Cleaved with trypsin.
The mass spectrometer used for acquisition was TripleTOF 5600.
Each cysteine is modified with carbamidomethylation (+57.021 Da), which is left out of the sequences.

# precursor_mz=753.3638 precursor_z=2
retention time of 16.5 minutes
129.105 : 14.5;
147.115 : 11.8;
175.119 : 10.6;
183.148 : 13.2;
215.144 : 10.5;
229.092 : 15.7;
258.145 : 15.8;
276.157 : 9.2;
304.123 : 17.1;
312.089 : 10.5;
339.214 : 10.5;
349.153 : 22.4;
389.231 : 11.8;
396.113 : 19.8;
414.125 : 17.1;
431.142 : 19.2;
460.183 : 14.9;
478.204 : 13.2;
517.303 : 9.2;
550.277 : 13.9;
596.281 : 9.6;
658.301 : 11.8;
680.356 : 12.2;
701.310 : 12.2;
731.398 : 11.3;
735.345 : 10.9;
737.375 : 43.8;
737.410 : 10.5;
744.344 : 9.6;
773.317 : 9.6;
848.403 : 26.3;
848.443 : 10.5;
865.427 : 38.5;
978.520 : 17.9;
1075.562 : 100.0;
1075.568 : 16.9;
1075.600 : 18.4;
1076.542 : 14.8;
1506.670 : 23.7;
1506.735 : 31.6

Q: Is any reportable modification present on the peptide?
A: Modifications to report: none.

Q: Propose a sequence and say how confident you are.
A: SDGGNPIQGYQLEK
Est. probability: 0.99

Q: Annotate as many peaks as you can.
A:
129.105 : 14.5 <unassigned>;
147.115 : 11.8 <y1>;
175.119 : 10.6 <unassigned>;
183.148 : 13.2 <unassigned>;
215.144 : 10.5 <unassigned>;
229.092 : 15.7 <internal GGN>;
258.145 : 15.8 <y2-H2O>;
276.157 : 9.2 <y2>;
304.123 : 17.1 <unassigned>;
312.089 : 10.5 <unassigned>;
339.214 : 10.5 <unassigned>;
349.153 : 22.4 <unassigned>;
389.231 : 11.8 <y3>;
396.113 : 19.8 <unassigned>;
414.125 : 17.1 <b5-NH3>;
431.142 : 19.2 <b5>;
460.183 : 14.9 <unassigned>;
478.204 : 13.2 <unassigned>;
517.303 : 9.2 <y4>;
550.277 : 13.9 <unassigned>;
596.281 : 9.6 <unassigned>;
658.301 : 11.8 <unassigned>;
680.356 : 12.2 <y5>;
701.310 : 12.2 <unassigned>;
731.398 : 11.3 <unassigned>;
735.345 : 10.9 <unassigned>;
737.375 : 43.8 <y6>;
737.410 : 10.5 <unassigned>;
744.344 : 9.6 <p-H2O 2+>;
773.317 : 9.6 <unassigned>;
848.403 : 26.3 <y7-NH3>;
848.443 : 10.5 <unassigned>;
865.427 : 38.5 <y7>;
978.520 : 17.9 <y8>;
1075.562 : 100.0 <unassigned>;
1075.568 : 16.9 <y9>;
1075.600 : 18.4 <unassigned>;
1076.542 : 14.8 <unassigned>;
1506.670 : 23.7 <unassigned>;
1506.735 : 31.6 <unassigned>

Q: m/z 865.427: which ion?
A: mz=865.427; ion=y7; description=the last 7 residues (QGYQLEK), charge 1+

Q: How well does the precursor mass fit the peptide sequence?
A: Since the calculated m/z is 753.3652, the error works out to -1.8 ppm.

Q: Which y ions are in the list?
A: y1, y2, y3, y4, y5, y6, y7, y8 and y9.

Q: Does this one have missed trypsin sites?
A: No, none.